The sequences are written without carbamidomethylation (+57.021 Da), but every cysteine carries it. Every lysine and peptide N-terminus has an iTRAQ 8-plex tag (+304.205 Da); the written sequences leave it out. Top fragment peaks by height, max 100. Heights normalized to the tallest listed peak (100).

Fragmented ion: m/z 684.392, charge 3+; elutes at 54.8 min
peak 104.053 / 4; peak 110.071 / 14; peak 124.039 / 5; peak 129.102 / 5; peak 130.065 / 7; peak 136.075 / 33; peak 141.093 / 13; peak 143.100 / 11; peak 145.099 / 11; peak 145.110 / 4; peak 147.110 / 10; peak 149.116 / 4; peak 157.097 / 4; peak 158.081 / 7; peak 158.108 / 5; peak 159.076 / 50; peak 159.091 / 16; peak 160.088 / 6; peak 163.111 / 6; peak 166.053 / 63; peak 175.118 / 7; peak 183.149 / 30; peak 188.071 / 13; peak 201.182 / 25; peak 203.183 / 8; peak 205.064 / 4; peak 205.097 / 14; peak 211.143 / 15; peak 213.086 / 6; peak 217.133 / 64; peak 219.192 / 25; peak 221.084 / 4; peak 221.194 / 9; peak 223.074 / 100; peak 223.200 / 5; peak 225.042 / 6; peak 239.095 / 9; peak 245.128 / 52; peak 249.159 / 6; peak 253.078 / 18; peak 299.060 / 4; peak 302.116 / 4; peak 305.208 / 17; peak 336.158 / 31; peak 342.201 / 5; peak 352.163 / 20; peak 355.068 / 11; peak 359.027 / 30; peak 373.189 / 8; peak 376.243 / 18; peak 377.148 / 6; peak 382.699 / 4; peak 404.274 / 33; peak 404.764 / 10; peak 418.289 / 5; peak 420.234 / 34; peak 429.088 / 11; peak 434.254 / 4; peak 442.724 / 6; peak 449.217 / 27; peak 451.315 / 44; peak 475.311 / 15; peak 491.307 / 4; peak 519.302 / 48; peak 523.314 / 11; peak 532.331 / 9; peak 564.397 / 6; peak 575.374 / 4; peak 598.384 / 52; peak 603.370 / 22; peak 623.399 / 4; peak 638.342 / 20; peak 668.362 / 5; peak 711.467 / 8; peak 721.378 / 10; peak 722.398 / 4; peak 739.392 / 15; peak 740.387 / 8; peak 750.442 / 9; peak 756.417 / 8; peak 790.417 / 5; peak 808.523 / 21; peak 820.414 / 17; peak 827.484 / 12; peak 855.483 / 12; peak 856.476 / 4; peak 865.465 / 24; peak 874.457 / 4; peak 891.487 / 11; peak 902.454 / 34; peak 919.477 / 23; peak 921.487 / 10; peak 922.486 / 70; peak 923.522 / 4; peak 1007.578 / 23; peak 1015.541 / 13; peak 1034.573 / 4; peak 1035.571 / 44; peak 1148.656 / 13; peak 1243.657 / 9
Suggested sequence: AFN(+0.98)TYILDPIFK
Confidence: 99%
Mods: deamidation on N3; Chemical formula: C85[13C]14H151N19[15N]2O25; Calculated mass: 2050.1600 Da; Intensity explained: 19%; Bonds covered: 10 of 11; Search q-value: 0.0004
Peak labels:
m/z 451.315: y1+
m/z 598.384: y2+
m/z 711.467: y3+
m/z 808.523: y4+
m/z 404.764: y4++
m/z 376.243: b1+
m/z 523.314: b2+
m/z 638.342: b3+
m/z 739.392: b4+
m/z 902.454: b5+
m/z 1015.541: b6+
m/z 1243.657: b8+
m/z 756.417: y10-NH3++
m/z 721.378: b4-H2O+
m/z 874.457: a5+
m/z 136.075: Imm-Y

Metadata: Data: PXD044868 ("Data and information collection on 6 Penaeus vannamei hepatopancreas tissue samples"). Source species: Penaeus vannamei. The sample: material: hepatopancreas; treatment: white spot syndrome virus infection; time: 12 h post infection. Cleavage enzyme: trypsin. The instrument in this experiment was Q Exactive HF.